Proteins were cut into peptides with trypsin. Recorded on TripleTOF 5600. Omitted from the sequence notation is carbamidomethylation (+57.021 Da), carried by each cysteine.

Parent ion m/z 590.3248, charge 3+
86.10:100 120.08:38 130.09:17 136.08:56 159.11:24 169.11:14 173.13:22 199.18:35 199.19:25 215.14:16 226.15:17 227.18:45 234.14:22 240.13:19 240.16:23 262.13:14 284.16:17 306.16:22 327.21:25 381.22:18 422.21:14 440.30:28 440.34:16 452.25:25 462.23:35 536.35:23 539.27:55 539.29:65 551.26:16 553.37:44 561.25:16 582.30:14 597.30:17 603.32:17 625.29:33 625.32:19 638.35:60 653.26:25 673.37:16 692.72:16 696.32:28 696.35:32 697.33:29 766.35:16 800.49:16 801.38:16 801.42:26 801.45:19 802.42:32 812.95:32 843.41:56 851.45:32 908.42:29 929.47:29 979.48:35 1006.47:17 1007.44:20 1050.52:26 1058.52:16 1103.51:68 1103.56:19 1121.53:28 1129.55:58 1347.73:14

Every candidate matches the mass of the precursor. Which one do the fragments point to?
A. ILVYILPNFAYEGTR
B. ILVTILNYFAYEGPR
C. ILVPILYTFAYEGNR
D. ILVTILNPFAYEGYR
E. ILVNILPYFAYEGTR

The answer is E. Match counts for b and y ions: 6 for A, 1 for B, 1 for C, 1 for D and 9 for E.

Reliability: 0.99
Identified fragments:
imm L/I	86.10
imm F	120.08
imm Y	136.08
b2	227.18
internal LVN	327.21
y7++	422.21
b4	440.30
y4	462.23
b5-NH3	536.35
b5	553.37
y5	625.29
y6	696.32
y7	843.41
y8	1006.47
y9	1103.51